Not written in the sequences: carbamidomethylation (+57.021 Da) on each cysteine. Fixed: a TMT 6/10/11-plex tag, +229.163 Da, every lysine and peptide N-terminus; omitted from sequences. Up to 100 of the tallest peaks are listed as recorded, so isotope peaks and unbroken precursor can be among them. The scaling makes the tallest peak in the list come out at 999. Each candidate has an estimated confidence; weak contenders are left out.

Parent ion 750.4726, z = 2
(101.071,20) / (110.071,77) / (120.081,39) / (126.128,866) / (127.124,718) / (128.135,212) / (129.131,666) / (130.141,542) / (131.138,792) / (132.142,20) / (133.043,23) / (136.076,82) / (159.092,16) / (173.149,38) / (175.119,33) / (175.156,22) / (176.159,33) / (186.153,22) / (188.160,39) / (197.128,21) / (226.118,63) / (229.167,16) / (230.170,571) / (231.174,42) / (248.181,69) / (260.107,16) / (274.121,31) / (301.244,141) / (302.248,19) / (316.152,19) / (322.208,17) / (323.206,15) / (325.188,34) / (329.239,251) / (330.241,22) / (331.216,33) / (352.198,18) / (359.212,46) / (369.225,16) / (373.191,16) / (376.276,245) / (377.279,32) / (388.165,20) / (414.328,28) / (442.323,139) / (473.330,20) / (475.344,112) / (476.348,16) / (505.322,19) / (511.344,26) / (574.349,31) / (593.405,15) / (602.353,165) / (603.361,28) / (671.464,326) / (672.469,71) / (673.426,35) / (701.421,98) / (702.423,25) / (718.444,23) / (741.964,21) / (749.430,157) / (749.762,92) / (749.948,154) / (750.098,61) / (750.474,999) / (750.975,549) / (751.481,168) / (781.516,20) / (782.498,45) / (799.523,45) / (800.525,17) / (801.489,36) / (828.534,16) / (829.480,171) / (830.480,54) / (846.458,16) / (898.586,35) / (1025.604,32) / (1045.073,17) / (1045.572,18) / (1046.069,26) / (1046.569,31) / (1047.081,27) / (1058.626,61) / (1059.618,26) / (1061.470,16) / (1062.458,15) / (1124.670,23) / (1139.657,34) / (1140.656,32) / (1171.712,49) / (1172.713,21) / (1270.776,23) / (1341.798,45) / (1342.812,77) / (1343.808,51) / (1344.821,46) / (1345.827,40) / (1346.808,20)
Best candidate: VICVQPVVK (prob. 99%)
Molecular formula: C63[13C]8H124N14[15N]2O16S
Calculated monoisotopic mass: 1498.9311 Da
Bonds covered: 7 of 8
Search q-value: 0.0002
Organism: Bos taurus
Order not shown by the fragments: P6-V7
Peak identities:
  750.474 parent(2+)
  126.128 reporter ion
  131.138 reporter ion
  127.124 reporter ion
  129.131 reporter ion
  230.170 intact tag
  750.975 parent(2+) isotope
  130.141 reporter ion
  671.464 y4
  329.239 b1
  376.276 y1
  128.135 reporter ion
  829.480 b5
  751.481 parent(2+) 2nd isotope
  602.353 b3
  301.244 a1
  442.323 b2
  475.344 y2
  701.421 b4
  672.469 y4 isotope
  226.118 internal QP
  1058.626 y7
  830.480 b5 isotope
  1171.712 y8
  799.523 y5
  782.498 y5-17
  231.174 intact tag isotope
  801.489 a5
  898.586 y6
  673.426 a4
  325.188 internal VQP
  377.279 y1 isotope
  1025.604 b7
  274.121 internal IC
  414.328 a2
  603.361 b3 isotope
  702.423 b4 isotope
  133.043 Imm-C(cam)
  1124.670 b8
  330.241 b1 isotope
  197.128 internal PV
  741.964 parent-17(2+)
  1172.713 y8 isotope
  132.142 reporter ion isotope
  101.071 Imm-Q
  388.165 internal CVQ
  302.248 a1 isotope
  800.525 y5 isotope
  373.191 internal ICV
  260.107 internal CV
  476.348 y2 isotope

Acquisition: The material is from Bos taurus. Sample conditions: material: serum; time: 12-24 h after calving; mixed groups: retained placenta and physiologic puerperium samples plus pooled internal standard. The proteins underwent trypsin digestion. Run on Q Exactive.